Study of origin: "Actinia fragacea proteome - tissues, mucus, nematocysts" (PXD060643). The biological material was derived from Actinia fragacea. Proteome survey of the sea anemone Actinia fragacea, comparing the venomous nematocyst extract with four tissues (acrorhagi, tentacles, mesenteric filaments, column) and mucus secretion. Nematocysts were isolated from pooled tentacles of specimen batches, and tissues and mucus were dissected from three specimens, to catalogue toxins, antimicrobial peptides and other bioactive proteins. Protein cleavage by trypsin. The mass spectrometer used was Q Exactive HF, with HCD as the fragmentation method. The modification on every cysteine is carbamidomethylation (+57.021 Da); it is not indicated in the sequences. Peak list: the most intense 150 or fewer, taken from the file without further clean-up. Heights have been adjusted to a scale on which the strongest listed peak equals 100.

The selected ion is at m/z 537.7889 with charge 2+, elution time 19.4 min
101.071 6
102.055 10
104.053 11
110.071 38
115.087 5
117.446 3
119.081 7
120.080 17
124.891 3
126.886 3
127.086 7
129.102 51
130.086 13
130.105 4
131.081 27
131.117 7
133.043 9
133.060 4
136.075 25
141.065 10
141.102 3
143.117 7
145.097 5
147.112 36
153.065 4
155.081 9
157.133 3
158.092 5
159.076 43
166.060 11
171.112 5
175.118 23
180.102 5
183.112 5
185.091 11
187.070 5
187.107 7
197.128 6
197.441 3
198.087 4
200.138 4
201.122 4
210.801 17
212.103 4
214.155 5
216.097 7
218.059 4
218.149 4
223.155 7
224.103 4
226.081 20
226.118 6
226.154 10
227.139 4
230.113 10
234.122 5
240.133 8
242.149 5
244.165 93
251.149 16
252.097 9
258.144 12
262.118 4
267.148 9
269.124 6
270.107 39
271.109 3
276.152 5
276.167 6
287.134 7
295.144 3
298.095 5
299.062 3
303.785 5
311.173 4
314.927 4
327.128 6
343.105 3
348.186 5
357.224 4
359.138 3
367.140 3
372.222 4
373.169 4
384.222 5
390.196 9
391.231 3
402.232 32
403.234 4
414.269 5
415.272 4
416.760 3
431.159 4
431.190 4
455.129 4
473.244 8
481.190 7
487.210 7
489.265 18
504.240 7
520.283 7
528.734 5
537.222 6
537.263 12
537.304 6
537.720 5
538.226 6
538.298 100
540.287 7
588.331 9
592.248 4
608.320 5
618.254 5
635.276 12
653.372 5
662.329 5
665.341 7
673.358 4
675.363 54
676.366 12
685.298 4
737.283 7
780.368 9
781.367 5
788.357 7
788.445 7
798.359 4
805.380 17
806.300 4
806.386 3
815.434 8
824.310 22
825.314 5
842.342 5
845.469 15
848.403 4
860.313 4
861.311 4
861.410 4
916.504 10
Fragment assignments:
675.363	y7
129.102	y1-H2O
159.076	b2
147.112	y1
402.232	y4
131.081	a2
489.265	y5
845.469	y9
130.086	y1-NH3
258.144	int. GIS
676.366	y7 iso1
141.065	b2-H2O
230.113	b3
916.504	y10
588.331	y6
240.133	int. GIS-H2O
287.134	b4
788.445	y8
269.124	b4-H2O
242.149	int. AGI
384.222	y4-H2O
200.138	y2-H2O
212.103	b3-H2O
201.122	y2-NH3
403.234	y4 iso1
130.105	y1-H2O iso1
218.149	y2
Assignment: SAAGISVSPSAK
Conf.: 0.99
Mods: none
Elemental formula: C45H79N13O17
Calculated mass: 1073.5717 Da
Mass error: -7.8 ppm
Bond coverage: 9 of 11
Protein match: Uncharacterized protein LOC116300735 (LOC116300735, A0A6P8IFK0)
Position in protein: 149-160
Precursor neutral mass: 1073.563 Da
Specificity: one end was not made by the enzyme